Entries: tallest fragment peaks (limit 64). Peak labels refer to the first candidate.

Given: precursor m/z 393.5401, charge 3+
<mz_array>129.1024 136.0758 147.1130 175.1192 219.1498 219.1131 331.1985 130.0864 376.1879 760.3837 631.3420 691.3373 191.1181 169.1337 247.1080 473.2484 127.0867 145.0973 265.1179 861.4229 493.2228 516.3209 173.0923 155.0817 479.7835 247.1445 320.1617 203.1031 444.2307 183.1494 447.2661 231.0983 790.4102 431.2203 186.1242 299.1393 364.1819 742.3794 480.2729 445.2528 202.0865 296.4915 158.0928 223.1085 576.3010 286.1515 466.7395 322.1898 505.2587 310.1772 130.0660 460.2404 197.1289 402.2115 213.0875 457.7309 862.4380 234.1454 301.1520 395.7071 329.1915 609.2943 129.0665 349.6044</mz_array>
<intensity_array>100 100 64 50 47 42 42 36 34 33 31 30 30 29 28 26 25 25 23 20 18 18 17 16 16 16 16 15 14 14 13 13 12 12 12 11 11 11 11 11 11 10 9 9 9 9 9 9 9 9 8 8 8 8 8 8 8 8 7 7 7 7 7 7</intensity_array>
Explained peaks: 147.11 y1 +K | 234.15 y2 +S | 331.20 y3 +P | 631.34 y6 +DGK | 760.38 y7 +E | 431.22 y8(2+) +T | 466.74 y9(2+) +A | 247.14 b2 +VF | 129.10 y1-H2O | 130.09 y1-NH3 | 742.38 y7-H2O | 457.73 y9-H2O(2+) | 219.15 a2 | 301.15 internal DGK | 320.16 internal FAT
Hits:
1. VFATEDGKPSK 0.99
PTMs: none
Theoretical neutral mass: 1177.5979 Da
Bonds covered: 7 of 10
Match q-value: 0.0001
From protein: Actin-related protein 2/3 complex subunit 3 (751839, Q0G9Y6)
Residues: 148-158
Observed mass: 1177.598 Da

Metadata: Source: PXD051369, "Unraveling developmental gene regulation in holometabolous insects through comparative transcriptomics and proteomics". The biological material was derived from Bombyx mori. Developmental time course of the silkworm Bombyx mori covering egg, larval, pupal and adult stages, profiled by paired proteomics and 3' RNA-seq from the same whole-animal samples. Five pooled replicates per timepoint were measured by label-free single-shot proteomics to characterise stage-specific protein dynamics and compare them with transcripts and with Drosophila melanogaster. The protease used was trypsin. Instrument: Orbitrap Exploris 480; fragmentation: HCD.